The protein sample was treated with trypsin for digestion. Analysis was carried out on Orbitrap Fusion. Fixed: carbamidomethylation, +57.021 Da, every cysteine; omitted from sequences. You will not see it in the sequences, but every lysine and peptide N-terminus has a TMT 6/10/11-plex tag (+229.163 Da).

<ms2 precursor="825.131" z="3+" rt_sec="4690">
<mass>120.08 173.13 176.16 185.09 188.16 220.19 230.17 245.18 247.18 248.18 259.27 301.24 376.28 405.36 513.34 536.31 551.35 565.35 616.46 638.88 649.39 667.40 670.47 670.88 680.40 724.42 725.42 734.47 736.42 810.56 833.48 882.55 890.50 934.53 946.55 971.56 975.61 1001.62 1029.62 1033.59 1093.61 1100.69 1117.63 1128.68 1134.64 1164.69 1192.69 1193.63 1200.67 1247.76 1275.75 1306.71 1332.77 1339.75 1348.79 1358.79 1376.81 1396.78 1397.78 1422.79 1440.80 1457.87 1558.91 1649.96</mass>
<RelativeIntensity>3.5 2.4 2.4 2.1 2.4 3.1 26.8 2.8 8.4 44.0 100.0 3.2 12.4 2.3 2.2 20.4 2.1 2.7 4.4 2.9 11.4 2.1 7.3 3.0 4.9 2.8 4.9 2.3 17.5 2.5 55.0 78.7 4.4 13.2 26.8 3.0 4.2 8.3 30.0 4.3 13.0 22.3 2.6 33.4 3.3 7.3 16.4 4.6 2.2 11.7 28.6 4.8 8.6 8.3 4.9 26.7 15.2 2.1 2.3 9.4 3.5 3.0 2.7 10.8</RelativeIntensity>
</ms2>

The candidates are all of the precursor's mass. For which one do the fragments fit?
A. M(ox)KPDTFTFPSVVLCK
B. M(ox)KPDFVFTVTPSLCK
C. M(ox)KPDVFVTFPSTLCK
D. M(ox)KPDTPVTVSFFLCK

M(ox)KPDFVFTVTPSLCK, listed as B.

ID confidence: confident, 99%
Ion assignments: 120.08 (F immonium), 230.17 (intact tag), 376.28 (y1), 536.31 (y2), 649.39 (y3), 670.47 (b2-CH4SO), 734.47 (b2), 736.42 (y4), 833.48 (y5), 882.55 (b4-CH4SO), 934.53 (y6), 946.55 (b4), 1029.62 (b5-CH4SO), 1033.59 (y7), 1093.61 (b5), 1128.68 (b6-CH4SO), 1134.64 (y8), 1164.69 (a6), 1192.69 (b6), 1275.75 (b7-CH4SO), 1339.75 (b7), 1376.81 (b8-CH4SO), 1422.79 (b8-H2O), 1440.80 (b8)